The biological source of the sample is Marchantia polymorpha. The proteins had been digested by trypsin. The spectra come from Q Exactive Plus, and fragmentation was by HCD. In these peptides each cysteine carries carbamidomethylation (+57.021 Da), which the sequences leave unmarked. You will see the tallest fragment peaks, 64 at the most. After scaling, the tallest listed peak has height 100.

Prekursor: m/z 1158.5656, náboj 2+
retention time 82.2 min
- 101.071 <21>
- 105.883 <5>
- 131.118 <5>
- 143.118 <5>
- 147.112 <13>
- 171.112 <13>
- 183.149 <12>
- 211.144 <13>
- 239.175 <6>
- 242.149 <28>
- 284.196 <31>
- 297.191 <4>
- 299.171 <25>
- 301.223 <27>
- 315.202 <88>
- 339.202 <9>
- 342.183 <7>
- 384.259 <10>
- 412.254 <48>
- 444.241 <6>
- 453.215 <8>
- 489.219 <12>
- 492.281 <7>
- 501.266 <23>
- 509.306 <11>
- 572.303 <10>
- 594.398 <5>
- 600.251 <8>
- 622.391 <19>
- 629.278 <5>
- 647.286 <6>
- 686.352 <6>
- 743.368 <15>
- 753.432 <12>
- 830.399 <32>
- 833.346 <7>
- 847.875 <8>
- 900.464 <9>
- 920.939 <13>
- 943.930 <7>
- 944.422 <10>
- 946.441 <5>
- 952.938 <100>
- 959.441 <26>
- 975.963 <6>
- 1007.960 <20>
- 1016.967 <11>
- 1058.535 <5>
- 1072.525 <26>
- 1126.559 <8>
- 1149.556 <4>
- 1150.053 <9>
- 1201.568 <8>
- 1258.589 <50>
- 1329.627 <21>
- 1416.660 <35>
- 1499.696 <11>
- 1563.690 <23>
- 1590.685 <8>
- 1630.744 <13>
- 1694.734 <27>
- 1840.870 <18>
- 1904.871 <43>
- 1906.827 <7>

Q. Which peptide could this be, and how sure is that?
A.
* LGIQPIMM[+15.9949]SAGELESGNAGEPAK, 99%

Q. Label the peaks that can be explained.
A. immonium Q at 101.071 | a2+ at 143.118 | y1+ at 147.112 | b2+ at 171.112 | int. PI-CO at 183.149 | int. PI at 211.144 | int. IQ at 242.149 | b3+ at 284.196 | y3-H2O+ at 297.191 | int. GIQ at 299.171 | y3+ at 315.202 | int. IQP at 339.202 | int. PIM at 342.183 | a4+ at 384.259 | b4+ at 412.254 | y4+ at 444.241 | int. PIMM[+15.9949] at 489.219 | b5-NH3+ at 492.281 | y5+ at 501.266 | b5+ at 509.306 | y6+ at 572.303 | a6+ at 594.398 | b6+ at 622.391 | int. PIMM[+15.9949]SA at 647.286 | y7+ at 686.352 | y8+ at 743.368 | b7+ at 753.432 | y9+ at 830.399 | y17++ at 847.875 | b8+ at 900.464 | y19-CH4SO++ at 920.939 | y19-H2O++ at 943.930 | y19-NH3++ at 944.422 | y19++ at 952.938 | y10+ at 959.441 | y20-H2O++ at 1007.960 | y20++ at 1016.967 | b10+ at 1058.535 | y11+ at 1072.525 | p-CH4SO++ at 1126.559 | p-H2O++ at 1149.556 | p-NH3++ at 1150.053 | y12+ at 1201.568 | y13+ at 1258.589 | y14+ at 1329.627 | y15+ at 1416.660 | y16-CH4SO+ at 1499.696 | y16+ at 1563.690 | y17-CH4SO+ at 1630.744 | y17+ at 1694.734 | y19-CH4SO+ at 1840.870 | y19+ at 1904.871

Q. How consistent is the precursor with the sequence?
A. The calculated m/z equals 1158.5641; accordingly, the error equals +1.3 ppm.

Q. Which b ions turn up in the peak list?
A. b2, b3, b4, b5, b6, b7, b8 and b10.

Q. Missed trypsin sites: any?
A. It has none.